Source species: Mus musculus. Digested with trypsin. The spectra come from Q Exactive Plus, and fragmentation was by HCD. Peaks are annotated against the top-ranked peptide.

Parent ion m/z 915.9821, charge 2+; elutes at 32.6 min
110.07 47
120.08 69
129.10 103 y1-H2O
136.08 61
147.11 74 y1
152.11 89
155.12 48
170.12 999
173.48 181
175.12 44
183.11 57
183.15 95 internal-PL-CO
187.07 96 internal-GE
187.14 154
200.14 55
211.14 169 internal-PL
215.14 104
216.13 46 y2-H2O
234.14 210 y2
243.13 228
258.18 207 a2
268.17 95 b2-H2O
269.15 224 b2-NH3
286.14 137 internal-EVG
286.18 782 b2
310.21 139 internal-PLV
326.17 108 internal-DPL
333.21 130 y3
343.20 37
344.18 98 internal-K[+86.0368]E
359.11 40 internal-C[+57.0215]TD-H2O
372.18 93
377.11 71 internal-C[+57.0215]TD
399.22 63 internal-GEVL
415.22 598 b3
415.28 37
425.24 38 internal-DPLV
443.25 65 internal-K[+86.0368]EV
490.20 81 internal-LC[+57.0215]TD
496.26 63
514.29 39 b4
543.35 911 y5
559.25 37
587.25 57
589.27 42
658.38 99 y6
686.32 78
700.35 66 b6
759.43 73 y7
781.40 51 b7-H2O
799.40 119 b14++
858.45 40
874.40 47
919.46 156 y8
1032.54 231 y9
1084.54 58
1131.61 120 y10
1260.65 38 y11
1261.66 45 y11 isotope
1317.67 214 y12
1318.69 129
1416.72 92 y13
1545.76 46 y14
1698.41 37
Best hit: AK[+86.0368]EVGEVLC[+57.0215]TDPLVSK (confidence 90%)
Molecular formula: C79H135N19O28S; Theoretical neutral mass: 1829.9445 Da; Bonds covered: 13 of 15; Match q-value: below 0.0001; Protein match: Succinate-semialdehyde dehydrogenase, mitochondrial (Aldh5a1, Q8BWF0); Location: 252-267; Neutral mass: 1829.950 Da; Order not shown by the fragments: A1-K2, P12-L13